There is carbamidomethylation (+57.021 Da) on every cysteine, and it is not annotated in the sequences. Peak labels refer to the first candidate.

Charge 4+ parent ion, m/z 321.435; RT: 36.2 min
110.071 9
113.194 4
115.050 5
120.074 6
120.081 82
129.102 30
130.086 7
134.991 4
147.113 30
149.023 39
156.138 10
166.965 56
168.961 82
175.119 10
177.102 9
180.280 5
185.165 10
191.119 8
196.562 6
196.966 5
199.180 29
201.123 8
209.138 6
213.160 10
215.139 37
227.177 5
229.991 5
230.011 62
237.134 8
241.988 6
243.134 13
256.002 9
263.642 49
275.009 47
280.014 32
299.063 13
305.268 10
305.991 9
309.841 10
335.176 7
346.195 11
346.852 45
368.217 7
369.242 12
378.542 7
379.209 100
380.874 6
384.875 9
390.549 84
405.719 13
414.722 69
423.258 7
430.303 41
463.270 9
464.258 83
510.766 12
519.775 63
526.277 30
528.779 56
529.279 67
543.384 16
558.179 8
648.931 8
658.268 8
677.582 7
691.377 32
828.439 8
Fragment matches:
* 147.113 = y1 +K
* 335.176 = y3 +GM
* 463.270 = y4 +K
* 691.377 = y6 +ID
* 346.195 = y6^2
* 828.439 = y7 +H
* 414.722 = y7^2
* 464.258 = y8^2 +V
* 309.841 = y8^3
* 528.779 = y9^2 +E
* 390.549 = y10^3 +L
* 227.177 = b2 +IL
* 129.102 = y1-H2O
* 130.086 = y1-NH3
* 405.719 = y7-H2O^2
* 519.775 = y9-H2O^2
* 199.180 = a2
* 110.071 = H immonium
* 529.279 = y9^2 isotope
Peptide matches:
- ILEVHIDKGMK [likely]
- IIEVHVEKGMK [unlikely]

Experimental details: Organism(s): Homo sapiens. Enzyme used for proteolysis: trypsin. Fragmentation method: HCD.